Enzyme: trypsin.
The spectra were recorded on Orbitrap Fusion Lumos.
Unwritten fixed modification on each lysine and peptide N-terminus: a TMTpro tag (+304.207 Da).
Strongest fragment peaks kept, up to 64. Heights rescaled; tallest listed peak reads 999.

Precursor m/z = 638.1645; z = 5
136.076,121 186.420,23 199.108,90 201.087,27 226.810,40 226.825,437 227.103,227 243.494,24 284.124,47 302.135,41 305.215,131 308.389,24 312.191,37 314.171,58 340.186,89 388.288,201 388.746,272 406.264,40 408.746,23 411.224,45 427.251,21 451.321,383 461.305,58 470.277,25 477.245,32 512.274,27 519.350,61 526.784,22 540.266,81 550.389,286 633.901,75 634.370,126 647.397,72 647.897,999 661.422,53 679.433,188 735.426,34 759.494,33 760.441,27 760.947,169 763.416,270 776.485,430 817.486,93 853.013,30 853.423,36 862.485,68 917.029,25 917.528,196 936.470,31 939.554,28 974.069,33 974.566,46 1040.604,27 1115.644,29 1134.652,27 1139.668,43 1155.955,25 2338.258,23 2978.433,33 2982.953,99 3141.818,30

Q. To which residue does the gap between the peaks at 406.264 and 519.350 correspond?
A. The spacing of 113.086 matches leucine or isoleucine (L/I), whose residue mass is 113.084.

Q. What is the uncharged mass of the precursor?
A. From (m/z − 1.00728) × 5 we get 3185.786 Da.

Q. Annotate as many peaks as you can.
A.
  451.321 y1
  550.389 y2
  679.433 y3
  776.485 y4
  388.746 y4^2+
  939.554 y5
  470.277 y5^2+
  1040.604 y6
  406.264 b1
  519.350 b2
  634.370 b3
  763.416 b4
  862.485 b5
  647.897 b6^2+
  760.947 b8^2+
  817.486 b9^2+
  853.013 b10^2+
  917.528 b11^2+
  974.069 b12^2+
  661.422 y3-H2O
  735.426 a4
  199.108 PE-CO internal
  201.087 AE internal
  227.103 PE internal
  284.124 AET-H2O internal
  302.135 AET internal
  314.171 EIA internal
  340.186 PEI internal
  411.224 PEIA internal
  540.266 PEIAE internal
  136.076 immonium Y
  305.215 intact tag
  974.566 b12^2+ isotope

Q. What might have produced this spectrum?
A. TLDEVKPEIAELAETYPEVK
P(correct): 0.99